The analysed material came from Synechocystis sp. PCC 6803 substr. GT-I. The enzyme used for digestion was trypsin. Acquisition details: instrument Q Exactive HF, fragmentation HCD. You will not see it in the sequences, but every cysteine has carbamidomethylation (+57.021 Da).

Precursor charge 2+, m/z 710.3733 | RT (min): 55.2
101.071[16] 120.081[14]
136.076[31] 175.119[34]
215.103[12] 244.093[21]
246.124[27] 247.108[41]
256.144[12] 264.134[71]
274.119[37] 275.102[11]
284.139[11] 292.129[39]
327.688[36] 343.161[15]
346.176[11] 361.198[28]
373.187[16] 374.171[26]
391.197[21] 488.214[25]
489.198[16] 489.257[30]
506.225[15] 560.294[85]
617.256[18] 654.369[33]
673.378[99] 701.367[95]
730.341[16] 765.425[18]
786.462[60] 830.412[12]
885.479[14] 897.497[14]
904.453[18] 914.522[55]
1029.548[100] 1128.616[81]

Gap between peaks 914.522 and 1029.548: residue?
The gap comes to 115.026. The residue that fits is aspartate (D), residue mass 115.027.

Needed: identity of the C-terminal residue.
R (arginine).

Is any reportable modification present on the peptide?
No, none to report.

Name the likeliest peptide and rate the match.
QYVDQLLAQWR (confidence 0.99)

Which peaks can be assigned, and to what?
a1	101.071
Y immonium	136.076
y1	175.119
internal VD	215.103
internal DQ	244.093
a2	264.134
b2-H2O	274.119
b2-NH3	275.102
b2	292.129
internal VDQ	343.161
y2	361.198
b3-H2O	373.187
b3-NH3	374.171
b3	391.197
b4-H2O	488.214
b4-NH3	489.198
y3	489.257
b4	506.225
y4	560.294
b5-NH3	617.256
y5	673.378
parent-H2O++	701.367
b6-NH3	730.341
y6	786.462
y7-NH3	897.497
y7	914.522
y8	1029.548
y9	1128.616

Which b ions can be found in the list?
b2, b3 and b4.

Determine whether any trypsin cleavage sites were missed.
Zero missed sites.

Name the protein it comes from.
Uncharacterized thylakoid-associated protein sll0982 (sll0982, P73152), residues 67 to 77.

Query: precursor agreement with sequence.
+1.0 ppm, based on a calculated m/z of 710.3726.